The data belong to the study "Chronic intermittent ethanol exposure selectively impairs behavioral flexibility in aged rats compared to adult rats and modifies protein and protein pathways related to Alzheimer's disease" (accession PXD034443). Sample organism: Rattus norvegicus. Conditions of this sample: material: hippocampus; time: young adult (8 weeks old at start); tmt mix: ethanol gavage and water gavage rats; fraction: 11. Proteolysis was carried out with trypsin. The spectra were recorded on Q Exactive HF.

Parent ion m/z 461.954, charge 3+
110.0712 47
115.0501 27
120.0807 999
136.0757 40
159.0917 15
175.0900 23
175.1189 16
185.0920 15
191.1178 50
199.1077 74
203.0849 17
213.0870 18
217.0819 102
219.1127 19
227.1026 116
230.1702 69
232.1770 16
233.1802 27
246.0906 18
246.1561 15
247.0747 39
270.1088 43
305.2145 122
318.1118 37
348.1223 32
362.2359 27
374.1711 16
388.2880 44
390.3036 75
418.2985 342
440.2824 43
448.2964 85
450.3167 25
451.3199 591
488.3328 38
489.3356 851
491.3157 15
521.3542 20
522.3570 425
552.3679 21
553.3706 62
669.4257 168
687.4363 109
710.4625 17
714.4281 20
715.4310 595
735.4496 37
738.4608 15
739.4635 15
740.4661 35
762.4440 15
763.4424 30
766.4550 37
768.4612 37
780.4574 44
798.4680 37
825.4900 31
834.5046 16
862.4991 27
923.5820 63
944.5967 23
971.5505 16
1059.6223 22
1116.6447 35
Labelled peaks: 451.3199 = y1 +K(+304.21) | 522.3570 = y2 +A | 669.4257 = y3 +F | 798.4680 = y4 +E | 418.2985 = b1 +(+304.21)-L | 489.3356 = b2 +A | 715.4310 = b4 +PE | 862.4991 = b5 +F | 780.4574 = y4-H2O | 390.3036 = a1 | 687.4363 = a4 | 834.5046 = a5 | 191.1178 = int. FA-CO | 199.1077 = int. PE-CO | 219.1127 = int. FA | 227.1026 = int. PE | 374.1711 = int. PEF | 120.0807 = immonium F | 305.2145 = intact tag
Interpretation: (+304.21)-LAPEFAK(+304.21)
P(correct): 99%
Other possibilities: none found
Elemental formula: C53[13C]14H108N10[15N]4O16; Theoretical neutral mass: 1382.8419 Da; Bonds covered: 6 of 6; Protein's organism: Rattus norvegicus; Order not shown by the fragments: none